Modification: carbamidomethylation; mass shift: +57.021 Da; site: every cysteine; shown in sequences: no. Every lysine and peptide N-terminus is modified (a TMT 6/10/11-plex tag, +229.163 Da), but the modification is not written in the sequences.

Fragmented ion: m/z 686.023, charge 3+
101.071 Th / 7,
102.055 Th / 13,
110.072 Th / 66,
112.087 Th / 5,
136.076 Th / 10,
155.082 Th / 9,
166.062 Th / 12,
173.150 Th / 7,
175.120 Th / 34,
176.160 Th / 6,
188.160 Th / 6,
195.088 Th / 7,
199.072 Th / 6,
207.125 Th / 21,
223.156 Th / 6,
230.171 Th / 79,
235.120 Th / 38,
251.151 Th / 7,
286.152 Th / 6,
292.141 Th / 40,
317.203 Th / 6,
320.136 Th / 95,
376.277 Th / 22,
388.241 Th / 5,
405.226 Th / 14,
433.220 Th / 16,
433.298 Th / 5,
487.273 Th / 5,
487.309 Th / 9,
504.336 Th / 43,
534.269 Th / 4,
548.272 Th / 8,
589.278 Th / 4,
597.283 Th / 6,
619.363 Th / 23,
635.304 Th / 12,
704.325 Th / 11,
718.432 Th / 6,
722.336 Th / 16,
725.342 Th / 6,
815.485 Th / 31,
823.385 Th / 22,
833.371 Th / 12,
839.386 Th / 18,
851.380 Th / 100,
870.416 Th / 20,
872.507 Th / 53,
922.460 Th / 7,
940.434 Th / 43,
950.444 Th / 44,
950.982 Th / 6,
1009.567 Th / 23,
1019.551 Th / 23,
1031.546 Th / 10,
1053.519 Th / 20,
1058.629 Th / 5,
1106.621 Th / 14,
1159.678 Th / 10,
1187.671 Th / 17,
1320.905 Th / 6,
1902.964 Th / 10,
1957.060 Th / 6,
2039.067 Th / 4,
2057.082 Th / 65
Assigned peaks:
mz,ion
376.277,y1 +K
504.336,y2 +Q
619.363,y3 +D
718.432,y4 +V
815.485,y5 +P
872.507,y6 +G
1009.567,y7 +H
1106.621,y8 +P
317.203,b1 +S
388.241,b2 +A
548.272,b3 +C
635.304,b4 +S
722.336,b5 +S
851.380,b6 +E
950.444,b7 +V
487.309,y2-NH3
1187.671,y9-H2O
704.325,b5-H2O
833.371,b6-H2O
823.385,a6
155.082,int. GP
195.088,int. HG
207.125,int. PH-CO
235.120,int. PH
292.141,int. PHG
101.071,imm Q
102.055,imm E
110.072,imm H
230.171,cleaved tag
Proposed sequence: SACSSEVPHGPVDQK (prob. 99%)
Modifications: only the fixed ones
Elemental formula: C81[13C]8H144N22[15N]2O29S
Calculated monoisotopic mass: 2055.0461 Da
Source protein: BAG family molecular chaperone regulator 2 (BAG2, O95816)
Location: 140-154
Observed mass: 2055.047 Da
Specificity: one end was not made by the enzyme
Order not fixed by the main ion series: none

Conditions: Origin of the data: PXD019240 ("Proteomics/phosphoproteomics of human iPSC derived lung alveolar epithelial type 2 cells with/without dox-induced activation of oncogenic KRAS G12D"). This one is from Homo sapiens. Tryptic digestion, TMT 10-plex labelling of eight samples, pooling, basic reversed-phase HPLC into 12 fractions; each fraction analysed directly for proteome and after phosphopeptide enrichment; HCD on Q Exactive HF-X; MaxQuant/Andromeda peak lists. Sample conditions: strain: iPSC line with NKX2-1 GFP and SFTPC tdTomato reporters; material: iPSC-derived alveolar epithelial type 2 cells; genotype: doxycycline-inducible KRAS G12D in AAVS1; extract: whole proteome; tmt mix: doxycycline vs vehicle. Peptides were generated by digestion with trypsin. Source instrument: Q Exactive HF-X. Charge deconvolution was applied to those fragments whose charge was readable.